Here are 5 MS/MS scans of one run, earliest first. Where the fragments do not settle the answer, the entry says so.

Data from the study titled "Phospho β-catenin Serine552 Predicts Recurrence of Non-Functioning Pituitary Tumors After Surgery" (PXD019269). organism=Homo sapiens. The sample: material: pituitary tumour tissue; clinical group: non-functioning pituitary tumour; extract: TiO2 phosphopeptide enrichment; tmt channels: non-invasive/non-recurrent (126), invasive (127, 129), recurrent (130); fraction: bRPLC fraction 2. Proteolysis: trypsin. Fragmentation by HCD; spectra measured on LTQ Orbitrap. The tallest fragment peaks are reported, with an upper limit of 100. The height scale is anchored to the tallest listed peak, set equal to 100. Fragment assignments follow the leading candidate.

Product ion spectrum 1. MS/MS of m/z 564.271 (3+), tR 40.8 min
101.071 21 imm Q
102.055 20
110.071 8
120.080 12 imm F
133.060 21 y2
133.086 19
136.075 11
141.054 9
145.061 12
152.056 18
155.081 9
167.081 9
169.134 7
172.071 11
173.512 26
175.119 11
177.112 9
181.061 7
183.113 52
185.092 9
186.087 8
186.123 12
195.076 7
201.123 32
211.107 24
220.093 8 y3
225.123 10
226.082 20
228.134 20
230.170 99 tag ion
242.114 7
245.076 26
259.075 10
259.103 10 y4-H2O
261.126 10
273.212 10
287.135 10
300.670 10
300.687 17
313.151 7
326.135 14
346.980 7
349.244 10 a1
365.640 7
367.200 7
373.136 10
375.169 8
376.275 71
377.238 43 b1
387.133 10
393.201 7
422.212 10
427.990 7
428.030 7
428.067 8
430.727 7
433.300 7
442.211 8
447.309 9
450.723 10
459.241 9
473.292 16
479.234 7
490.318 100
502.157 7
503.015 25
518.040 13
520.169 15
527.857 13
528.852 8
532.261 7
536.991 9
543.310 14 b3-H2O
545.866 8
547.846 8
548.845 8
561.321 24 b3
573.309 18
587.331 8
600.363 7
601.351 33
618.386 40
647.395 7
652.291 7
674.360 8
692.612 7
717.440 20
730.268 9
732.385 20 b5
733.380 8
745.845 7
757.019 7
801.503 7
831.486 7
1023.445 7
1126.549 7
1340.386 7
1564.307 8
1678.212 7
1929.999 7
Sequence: [TMT6plex]-FPSGNQGGAGPSQGSGG
Assignment confidence: high
PTMs: a TMT 6/10/11-plex tag on the N-terminus | Theoretical neutral mass: 1689.7910 Da | Intensity explained: 19% | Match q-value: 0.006

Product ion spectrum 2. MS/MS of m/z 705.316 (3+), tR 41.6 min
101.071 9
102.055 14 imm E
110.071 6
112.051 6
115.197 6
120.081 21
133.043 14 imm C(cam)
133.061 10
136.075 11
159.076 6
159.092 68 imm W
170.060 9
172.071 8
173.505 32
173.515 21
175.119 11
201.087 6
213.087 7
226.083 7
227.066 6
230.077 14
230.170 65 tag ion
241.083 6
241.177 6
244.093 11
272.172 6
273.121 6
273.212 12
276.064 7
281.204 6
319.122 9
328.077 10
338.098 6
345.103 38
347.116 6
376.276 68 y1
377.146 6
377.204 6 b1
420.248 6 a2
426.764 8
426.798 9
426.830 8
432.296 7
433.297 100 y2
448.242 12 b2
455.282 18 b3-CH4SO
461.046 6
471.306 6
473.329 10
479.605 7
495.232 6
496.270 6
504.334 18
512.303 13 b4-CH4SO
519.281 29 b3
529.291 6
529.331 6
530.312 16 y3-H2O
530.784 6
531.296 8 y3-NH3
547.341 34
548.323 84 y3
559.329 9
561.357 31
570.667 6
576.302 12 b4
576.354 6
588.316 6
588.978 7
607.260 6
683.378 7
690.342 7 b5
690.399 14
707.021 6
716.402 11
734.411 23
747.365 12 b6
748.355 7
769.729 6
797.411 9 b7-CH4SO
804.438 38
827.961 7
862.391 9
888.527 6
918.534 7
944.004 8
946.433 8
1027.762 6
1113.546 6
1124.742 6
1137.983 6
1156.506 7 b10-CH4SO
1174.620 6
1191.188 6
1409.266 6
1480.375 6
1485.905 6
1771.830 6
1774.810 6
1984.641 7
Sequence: [TMT6plex]-M[Oxidation]AAGNGNEDDC[Carbamidomethyl]WN[Deamidated]GK[TMT6plex]
Assignment confidence: low
Other possibilities: [TMT6plex]-M[Oxidation]AAGNGN[Deamidated]EDDC[Carbamidomethyl]WNGK[TMT6plex] - very low

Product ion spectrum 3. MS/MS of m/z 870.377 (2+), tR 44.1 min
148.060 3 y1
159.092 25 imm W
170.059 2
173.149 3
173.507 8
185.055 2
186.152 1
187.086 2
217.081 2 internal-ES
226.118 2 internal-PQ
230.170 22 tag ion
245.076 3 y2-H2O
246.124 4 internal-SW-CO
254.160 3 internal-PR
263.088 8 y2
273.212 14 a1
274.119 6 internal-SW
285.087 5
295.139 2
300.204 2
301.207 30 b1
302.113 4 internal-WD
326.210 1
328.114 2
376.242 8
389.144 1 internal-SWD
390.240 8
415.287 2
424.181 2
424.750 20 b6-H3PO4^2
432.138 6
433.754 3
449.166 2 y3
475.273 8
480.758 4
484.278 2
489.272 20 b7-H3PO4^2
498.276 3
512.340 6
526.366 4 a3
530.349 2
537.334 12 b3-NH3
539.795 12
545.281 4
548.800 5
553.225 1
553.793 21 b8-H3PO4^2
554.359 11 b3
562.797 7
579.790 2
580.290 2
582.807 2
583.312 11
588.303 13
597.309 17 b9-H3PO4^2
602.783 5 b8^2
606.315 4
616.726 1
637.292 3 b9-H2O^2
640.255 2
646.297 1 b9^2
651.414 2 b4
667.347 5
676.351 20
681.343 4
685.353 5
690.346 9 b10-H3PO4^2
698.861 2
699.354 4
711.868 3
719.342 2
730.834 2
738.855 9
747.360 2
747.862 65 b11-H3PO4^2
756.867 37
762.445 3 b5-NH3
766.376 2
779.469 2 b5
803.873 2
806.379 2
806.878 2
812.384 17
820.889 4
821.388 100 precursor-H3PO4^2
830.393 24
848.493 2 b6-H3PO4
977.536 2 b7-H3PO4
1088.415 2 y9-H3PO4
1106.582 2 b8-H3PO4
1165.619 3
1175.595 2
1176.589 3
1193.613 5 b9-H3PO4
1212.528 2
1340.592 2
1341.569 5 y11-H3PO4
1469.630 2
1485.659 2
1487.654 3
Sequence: [TMT6plex]-APRPQS[Phospho]EESWDE
Assignment confidence: very high
PTMs: a TMT 6/10/11-plex tag on the N-terminus and phosphorylation on S6 | Theoretical neutral mass: 1738.7402 Da | Intensity explained: 59%

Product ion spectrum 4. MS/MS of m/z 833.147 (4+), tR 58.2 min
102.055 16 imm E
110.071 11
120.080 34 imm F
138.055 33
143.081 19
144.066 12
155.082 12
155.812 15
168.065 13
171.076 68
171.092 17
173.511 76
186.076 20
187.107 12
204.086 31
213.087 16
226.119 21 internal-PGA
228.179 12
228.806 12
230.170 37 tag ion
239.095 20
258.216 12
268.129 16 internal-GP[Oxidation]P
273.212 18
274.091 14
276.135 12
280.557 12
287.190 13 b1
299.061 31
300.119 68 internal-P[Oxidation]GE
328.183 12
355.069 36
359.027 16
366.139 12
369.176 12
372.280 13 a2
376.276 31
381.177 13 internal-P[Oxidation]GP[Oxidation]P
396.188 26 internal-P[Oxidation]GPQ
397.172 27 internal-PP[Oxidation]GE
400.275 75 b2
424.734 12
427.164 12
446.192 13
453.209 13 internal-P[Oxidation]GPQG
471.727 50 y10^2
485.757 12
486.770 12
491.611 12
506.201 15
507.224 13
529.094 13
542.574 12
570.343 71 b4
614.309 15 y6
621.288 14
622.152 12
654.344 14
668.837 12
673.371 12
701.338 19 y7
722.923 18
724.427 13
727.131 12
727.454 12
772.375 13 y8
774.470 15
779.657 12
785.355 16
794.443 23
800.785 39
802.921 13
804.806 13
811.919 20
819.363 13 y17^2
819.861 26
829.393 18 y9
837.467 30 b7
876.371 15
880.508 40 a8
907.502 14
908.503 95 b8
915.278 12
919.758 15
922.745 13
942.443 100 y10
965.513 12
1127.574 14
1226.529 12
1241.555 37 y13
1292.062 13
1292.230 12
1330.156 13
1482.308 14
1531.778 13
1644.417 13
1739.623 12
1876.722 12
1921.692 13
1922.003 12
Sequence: [TMT6plex]-GLP[Oxidation]GP[Oxidation]PGAP[Oxidation]GPQGFQGPP[Oxidation]GEP[Oxidation]GEP[Oxidation]GASGPMGPR
Assignment confidence: very low
Other possibilities: [TMT6plex]-GLP[Oxidation]GPP[Oxidation]GAP[Oxidation]GPQGFQGP[Oxidation]PGEP[Oxidation]GEP[Oxidation]GASGPMGPR - very low
Positional isomers that this scan does not fully resolve.

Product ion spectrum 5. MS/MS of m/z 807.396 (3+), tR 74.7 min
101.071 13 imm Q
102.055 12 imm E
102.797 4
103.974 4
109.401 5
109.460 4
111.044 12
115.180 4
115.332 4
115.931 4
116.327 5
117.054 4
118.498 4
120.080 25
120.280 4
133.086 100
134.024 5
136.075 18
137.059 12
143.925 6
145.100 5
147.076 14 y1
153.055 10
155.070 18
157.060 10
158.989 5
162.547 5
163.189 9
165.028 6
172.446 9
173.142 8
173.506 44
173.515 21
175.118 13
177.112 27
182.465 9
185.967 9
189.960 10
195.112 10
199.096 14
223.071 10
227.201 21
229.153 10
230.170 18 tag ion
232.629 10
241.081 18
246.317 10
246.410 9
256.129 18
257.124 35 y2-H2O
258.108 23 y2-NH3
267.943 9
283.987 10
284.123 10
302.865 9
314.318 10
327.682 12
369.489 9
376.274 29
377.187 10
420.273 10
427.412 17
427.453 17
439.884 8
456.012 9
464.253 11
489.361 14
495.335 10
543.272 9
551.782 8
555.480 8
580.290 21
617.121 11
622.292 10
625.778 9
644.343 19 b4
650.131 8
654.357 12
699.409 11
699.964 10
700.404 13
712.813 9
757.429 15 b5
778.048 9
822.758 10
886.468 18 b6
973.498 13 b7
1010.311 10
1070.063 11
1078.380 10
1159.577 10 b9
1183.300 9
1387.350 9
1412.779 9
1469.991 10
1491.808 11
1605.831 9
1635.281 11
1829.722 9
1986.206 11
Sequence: [TMT6plex]-VAEDLESEGLM[Oxidation]AEEVQAVQQ
Assignment confidence: high
PTMs: a TMT 6/10/11-plex tag on the N-terminus and oxidation on M11 | Theoretical neutral mass: 2419.1627 Da | Intensity explained: 15% | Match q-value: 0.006